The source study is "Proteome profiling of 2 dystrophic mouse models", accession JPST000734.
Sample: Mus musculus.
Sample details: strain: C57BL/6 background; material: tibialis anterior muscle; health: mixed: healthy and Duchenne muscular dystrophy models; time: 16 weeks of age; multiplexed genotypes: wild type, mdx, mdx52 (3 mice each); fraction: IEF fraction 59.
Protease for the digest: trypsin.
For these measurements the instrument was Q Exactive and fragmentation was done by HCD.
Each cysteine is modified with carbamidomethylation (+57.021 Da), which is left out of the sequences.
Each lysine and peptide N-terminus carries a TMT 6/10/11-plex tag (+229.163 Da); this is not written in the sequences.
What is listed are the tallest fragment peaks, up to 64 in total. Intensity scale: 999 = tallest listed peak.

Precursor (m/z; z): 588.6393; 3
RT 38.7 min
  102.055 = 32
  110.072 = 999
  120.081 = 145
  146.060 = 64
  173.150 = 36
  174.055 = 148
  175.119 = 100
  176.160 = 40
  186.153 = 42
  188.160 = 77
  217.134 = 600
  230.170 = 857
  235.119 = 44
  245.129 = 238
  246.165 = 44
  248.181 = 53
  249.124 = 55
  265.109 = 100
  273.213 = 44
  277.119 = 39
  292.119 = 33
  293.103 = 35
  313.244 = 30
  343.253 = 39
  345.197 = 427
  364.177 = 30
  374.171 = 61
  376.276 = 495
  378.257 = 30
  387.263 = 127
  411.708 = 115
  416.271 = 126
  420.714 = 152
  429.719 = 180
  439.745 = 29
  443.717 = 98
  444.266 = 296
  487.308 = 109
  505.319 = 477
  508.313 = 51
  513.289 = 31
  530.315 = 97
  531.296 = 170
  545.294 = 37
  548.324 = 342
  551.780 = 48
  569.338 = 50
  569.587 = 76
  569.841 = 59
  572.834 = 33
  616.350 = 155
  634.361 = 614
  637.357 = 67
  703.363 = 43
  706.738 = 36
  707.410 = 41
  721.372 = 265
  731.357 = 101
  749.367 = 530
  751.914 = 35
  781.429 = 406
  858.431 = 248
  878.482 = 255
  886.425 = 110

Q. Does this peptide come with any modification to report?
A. Yes. To report: dioxidation on W4.

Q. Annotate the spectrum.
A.
ion	m/z
y1	376.276
y2	505.319
y3	634.361
y4	781.429
y5	878.482
y5^2	439.745
b1	345.197
b2	444.266
b3	531.296
b4	749.367
b5	886.425
b5^2	443.717
y2-H2O	487.308
y3-H2O	616.350
b3-H2O	513.289
b4-H2O	731.357
a2	416.271
a4	721.372
a5	858.431
internal-PF-CO	217.134
internal-HP	235.119
internal-PF	245.129
internal-FE-CO	249.124
internal-FE	277.119
internal-PFE	374.171
imm E	102.055
imm H	110.072
imm F	120.081
tag ion	230.170

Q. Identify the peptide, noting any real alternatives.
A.
  DVSW[Dioxidation]HPFEEK, probability 0.90

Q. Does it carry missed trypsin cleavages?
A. The peptide contains none.

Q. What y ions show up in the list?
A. y1, y2, y3, y4 and y5.